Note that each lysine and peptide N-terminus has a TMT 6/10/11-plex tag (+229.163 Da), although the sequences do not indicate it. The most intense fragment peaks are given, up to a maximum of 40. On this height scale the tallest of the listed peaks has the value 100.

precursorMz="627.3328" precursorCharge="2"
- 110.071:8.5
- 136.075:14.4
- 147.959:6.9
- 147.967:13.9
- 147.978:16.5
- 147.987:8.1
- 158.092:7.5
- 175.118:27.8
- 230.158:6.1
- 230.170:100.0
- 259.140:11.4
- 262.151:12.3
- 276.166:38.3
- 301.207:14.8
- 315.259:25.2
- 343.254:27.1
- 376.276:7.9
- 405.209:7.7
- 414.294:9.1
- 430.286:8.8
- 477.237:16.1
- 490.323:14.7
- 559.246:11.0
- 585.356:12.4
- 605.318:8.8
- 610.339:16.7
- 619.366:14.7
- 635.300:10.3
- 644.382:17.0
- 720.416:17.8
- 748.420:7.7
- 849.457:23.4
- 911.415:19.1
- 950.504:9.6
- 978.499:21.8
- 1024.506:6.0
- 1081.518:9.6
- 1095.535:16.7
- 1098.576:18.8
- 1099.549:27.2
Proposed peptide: LFETEETR (confident, 99%)
Mods: only the fixed ones; Mass error: +0.7 ppm; Intensity explained: 56%; Bonds covered: 7 of 7; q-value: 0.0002; Precursor neutral mass: 1252.651 Da
Ion assignments: y1-NH3 = 158.092; y1 = 175.118; tag ion = 230.170; y2-NH3 = 259.140; y2 = 276.166; a1 = 315.259; b1 = 343.254; y3 = 405.209; b2 = 490.323; b3 = 619.366; y5 = 635.300; b4 = 720.416; b5 = 849.457; y7 = 911.415; a6 = 950.504; b6 = 978.499

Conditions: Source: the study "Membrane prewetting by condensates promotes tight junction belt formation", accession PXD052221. The origin of the sample is Canis lupus familiaris. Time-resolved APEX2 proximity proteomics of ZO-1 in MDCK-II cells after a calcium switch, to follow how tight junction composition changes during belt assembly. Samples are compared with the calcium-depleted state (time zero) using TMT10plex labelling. Sample conditions: strain: MDCK-II. Proteins were proteolysed with trypsin. The instrument in this experiment was Orbitrap Fusion Lumos.